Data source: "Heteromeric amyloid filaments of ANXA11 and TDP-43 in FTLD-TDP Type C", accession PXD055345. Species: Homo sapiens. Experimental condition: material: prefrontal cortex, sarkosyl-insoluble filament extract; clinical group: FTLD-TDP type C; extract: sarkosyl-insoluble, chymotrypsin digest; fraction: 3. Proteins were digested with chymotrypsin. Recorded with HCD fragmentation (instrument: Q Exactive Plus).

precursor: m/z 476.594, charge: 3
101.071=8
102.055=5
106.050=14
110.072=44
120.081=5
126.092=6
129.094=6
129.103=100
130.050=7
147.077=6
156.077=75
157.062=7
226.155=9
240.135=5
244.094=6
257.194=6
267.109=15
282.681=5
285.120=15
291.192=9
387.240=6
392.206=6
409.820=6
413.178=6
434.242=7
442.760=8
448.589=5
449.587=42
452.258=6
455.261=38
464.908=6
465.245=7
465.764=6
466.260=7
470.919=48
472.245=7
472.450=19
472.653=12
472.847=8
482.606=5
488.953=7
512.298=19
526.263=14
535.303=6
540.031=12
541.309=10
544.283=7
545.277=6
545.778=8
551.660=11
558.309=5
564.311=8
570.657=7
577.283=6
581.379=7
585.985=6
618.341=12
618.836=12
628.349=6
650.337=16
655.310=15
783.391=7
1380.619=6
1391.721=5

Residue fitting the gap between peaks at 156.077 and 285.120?
The gap comes to 129.043. The residue that fits is glutamate (E), residue mass 129.043.

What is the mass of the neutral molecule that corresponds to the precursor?
M = (m/z − 1.00728) × 3 = 1426.760 Da.

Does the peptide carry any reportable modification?
Yes, this peptide has oxidation on M5.

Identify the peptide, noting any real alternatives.
1) KKQIM(ox)KEIQEH (99%)

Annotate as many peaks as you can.
156.077 y1 +H | 285.120 y2 +E | 413.178 y3 +Q | 526.263 y4 +I | 655.310 y5 +E | 783.391 y6 +K | 392.206 y6²⁺ | 650.337 y10²⁺ | 257.194 b2 +KK | 129.103 b2²⁺ | 387.240 b6²⁺ | 267.109 y2-H2O | 577.283 y9-H2O²⁺ | 618.341 y10-CH4SO²⁺ | 581.379 b5-CH4SO | 628.349 b5-NH3 | 442.760 b7-H2O²⁺ | 455.261 precursor-CH4SO³⁺ | 470.919 precursor-NH3³⁺ | 101.071 imm Q | 102.055 imm E | 110.072 imm H

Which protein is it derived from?
Septin-7 (SEPTIN7, Q16181), residues 208 to 218.

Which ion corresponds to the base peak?
The ion b2²⁺ accounts for m/z 129.103: the first 2 residues (KK), charge 2+.

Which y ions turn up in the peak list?
y1, y2, y3, y4, y5, y6 and y10.